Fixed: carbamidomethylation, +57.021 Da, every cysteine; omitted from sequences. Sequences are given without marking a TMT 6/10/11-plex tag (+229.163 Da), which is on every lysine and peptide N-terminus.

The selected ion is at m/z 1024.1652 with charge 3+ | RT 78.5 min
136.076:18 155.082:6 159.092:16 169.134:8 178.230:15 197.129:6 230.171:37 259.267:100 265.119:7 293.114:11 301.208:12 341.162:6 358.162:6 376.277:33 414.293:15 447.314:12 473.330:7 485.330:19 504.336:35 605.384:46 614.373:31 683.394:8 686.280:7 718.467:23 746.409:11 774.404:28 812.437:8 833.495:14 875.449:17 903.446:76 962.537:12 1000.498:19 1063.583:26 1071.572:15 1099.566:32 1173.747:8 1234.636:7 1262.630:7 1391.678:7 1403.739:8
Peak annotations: 376.277 is y(1) +K, 447.314 is y(2) +A, 504.336 is y(3) +G, 605.384 is y(4) +T, 718.467 is y(5) +I, 833.495 is y(6) +D, 962.537 is y(7) +E, 1063.583 is y(8) +T, 1403.739 is y(11) +PGW, 301.208 is b(1) +A, 414.293 is b(2) +L, 485.330 is b(3) +A, 614.373 is b(4) +E, 774.404 is b(5) +C, 903.446 is b(6) +E, 1000.498 is b(7) +P, 1099.566 is b(8) +V, 1262.630 is b(9) +Y, 1391.678 is b(10) +E, 746.409 is a(5), 875.449 is a(6), 1071.572 is a(8), 1234.636 is a(9), 155.082 is int PG, 169.134 is int PV-CO, 197.129 is int PV, 265.119 is int YE-CO, 293.114 is int YE, 341.162 is int PGW, 358.162 is int EDI, 686.280 is int PGWTED, 136.076 is Imm-Y, 159.092 is Imm-W, 230.171 is whole tag
Plausible peptides:
1. ALAECEPVYEEM[Oxidation]PGWTEDITGAK (confidence 99%)
Mods: oxidation on M12
Calculated monoisotopic mass: 3069.4717 Da
Precursor error: +0.7 ppm
Intensity explained: 81%
Backbone bonds with an ion: 19 of 22
Organism: Bacillus subtilis
Residues the ladder does not order: E11-M12, P13-W15

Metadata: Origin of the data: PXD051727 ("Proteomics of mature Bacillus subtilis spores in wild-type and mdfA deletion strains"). The sample material stems from Bacillus subtilis PY79. Sample conditions: strain: PY79; material: mature spores; extract: high pH reversed-phase peptide fraction; fraction: 2. The peptides come from proteins digested with trypsin. Instrument of acquisition: Orbitrap Fusion.